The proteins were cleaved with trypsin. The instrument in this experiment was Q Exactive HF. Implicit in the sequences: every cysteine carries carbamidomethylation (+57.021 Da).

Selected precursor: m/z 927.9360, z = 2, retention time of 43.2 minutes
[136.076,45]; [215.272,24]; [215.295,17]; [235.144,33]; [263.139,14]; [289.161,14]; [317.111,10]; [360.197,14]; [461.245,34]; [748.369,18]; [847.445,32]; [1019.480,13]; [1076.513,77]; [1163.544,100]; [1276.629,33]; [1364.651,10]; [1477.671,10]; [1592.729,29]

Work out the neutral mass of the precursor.
Subtract 1.00728 from the m/z and multiply the result by 2: 1853.857 Da.

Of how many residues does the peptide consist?
Its length is 18 residues.

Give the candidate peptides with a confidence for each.
YVDNSLSGGDVTWTAGGR
Reliability: secure

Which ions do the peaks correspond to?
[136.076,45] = Y immonium; [215.272,24] = unknown; [215.295,17] = unknown; [235.144,33] = a2; [263.139,14] = b2; [289.161,14] = y3; [317.111,10] = int. DNS; [360.197,14] = y4; [461.245,34] = y5; [748.369,18] = y7; [847.445,32] = y8; [1019.480,13] = y10; [1076.513,77] = y11; [1163.544,100] = y12; [1276.629,33] = y13; [1364.651,10] = unknown; [1477.671,10] = b14-H2O; [1592.729,29] = y16

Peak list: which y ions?
y3, y4, y5, y7, y8, y10, y11, y12, y13 and y16.

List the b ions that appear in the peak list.
b2.

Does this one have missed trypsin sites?
Missed cleavages: none.

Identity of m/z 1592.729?
Ion: y16. m/z: 1592.729. Corresponds to the last 16 residues (DNSLSGGDVTWTAGGR), charge 1+.